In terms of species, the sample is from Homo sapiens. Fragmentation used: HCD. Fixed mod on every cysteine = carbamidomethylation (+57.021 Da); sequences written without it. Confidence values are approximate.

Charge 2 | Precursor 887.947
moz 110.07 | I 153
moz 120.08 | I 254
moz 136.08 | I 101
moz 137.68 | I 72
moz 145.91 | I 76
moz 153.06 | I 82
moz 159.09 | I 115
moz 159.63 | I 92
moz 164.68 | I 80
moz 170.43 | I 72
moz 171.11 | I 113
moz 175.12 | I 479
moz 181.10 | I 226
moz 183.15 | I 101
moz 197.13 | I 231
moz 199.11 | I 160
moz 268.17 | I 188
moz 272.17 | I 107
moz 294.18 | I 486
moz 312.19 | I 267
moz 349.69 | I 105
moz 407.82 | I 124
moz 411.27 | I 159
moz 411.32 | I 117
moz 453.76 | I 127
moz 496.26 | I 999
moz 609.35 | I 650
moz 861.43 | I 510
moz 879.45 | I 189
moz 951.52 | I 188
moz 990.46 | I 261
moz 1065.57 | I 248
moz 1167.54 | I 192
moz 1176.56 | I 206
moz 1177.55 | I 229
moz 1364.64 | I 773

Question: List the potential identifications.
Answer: PTLVSTWEHDLPSHR, 0.99

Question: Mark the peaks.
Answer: immonium H 110.07, immonium W 159.09, a2 171.11, y1 175.12, b2-H2O 181.10, b2 199.11, b3-H2O 294.18, b3 312.19, b4 411.27, y4 496.26, y5 609.35, y7 861.43, y8 990.46, y9 1176.56, y9 iso1 1177.55, y11 1364.64

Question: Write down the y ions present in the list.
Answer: y1, y4, y5, y7, y8, y9 and y11.